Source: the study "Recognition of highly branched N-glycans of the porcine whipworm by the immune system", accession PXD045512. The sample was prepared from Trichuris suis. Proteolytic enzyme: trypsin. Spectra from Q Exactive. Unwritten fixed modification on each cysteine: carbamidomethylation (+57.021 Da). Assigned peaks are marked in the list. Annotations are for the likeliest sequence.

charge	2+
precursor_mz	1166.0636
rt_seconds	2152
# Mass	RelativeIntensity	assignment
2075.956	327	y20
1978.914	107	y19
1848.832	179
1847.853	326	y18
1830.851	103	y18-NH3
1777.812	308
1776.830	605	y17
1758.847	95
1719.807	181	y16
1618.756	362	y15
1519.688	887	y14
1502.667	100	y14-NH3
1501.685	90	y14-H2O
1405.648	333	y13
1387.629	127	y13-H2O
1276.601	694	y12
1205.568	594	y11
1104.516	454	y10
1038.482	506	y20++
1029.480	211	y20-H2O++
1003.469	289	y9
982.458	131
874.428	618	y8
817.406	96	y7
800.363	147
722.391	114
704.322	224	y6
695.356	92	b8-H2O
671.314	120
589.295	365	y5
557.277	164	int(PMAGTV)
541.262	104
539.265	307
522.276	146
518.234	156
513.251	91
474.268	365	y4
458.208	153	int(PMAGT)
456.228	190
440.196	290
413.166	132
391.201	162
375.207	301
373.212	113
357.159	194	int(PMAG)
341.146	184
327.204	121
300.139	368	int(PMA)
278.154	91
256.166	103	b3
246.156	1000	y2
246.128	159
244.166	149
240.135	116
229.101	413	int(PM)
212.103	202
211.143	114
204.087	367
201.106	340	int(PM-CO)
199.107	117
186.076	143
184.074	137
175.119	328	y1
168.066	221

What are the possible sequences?
GVVPMAGTVNEATTQ(+0.98)GLDDLDAR
Probability: 0.99
Other candidates: n/a

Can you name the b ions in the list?
b3.